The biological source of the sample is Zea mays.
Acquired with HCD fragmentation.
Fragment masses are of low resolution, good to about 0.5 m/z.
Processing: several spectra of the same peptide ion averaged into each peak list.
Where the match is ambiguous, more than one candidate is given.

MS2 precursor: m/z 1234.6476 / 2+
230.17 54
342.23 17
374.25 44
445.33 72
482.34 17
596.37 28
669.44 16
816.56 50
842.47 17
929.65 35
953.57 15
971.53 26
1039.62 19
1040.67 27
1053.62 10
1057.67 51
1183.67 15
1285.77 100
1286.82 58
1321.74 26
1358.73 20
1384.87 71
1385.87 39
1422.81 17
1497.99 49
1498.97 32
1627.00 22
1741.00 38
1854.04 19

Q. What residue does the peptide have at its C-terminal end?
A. Lysine (K)

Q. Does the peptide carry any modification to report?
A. Nope.

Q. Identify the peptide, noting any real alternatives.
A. TQEQQLNELVDIQIEEIAGVAK (99%)

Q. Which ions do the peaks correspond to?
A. {"y12": 1285.77, "y5": 445.33, "y13": 1384.87, "y12+i": 1286.82, "b2": 230.17, "y10": 1057.67, "y8": 816.56, "y14": 1497.99, "y4": 374.25, "y13+i": 1385.87, "y16": 1741.00, "y9": 929.65, "y14+i": 1498.97, "y10-NH3": 1040.67, "b8": 971.53, "y15": 1627.00, "y10-H2O": 1039.62, "y17": 1854.04, "b7": 842.47, "b3-NH3": 342.23, "y7-H2O": 669.44, "b8-H2O": 953.57, "b10": 1183.67}